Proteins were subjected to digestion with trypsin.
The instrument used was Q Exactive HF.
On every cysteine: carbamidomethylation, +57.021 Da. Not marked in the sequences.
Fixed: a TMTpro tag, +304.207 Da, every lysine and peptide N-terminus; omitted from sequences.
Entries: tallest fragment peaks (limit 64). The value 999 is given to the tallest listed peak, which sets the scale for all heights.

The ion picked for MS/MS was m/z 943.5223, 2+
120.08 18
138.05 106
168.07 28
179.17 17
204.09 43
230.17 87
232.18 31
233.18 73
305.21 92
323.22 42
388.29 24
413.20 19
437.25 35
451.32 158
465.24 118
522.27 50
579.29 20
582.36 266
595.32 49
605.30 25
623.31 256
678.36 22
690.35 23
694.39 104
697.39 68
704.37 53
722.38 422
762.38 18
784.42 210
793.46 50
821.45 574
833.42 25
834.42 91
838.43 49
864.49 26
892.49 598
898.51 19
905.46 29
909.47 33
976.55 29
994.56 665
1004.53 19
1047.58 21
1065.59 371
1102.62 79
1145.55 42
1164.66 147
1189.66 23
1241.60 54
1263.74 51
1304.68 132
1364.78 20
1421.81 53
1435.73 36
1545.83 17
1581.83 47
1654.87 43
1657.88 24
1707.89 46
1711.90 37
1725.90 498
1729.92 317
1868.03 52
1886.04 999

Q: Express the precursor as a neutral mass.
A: The neutral mass is 1885.030 Da, from (m/z − 1.00728) × 2.

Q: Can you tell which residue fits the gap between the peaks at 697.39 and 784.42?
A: Gap: 87.03 | Match: serine (S) | Residue mass: 87.03

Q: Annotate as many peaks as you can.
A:
1886.04	prec
994.56	y6
892.49	b6
821.45	b5
722.38	b4
1065.59	y7
582.36	y2
623.31	b3
784.42	y4
451.32	y1
1164.66	y8
1304.68	b10
465.24	b1
694.39	a4
305.21	whole tag
1102.62	b8
697.39	y3
1421.81	y11
704.37	b4-H2O
1263.74	y9
793.46	a5
522.27	b2
595.32	a3
1435.73	b11
437.25	a1
976.55	y6-H2O
864.49	a6
605.30	b3-H2O
1189.66	b9
1047.58	y7-H2O
1364.78	y10
413.20	int(PISD)

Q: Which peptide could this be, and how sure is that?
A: CGTVVAPISDMK
P(correct): 0.99

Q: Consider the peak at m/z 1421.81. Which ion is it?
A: The m/z 1421.81 peak is y11, meaning the last 11 residues (GTVVAPISDMK), charge 1+.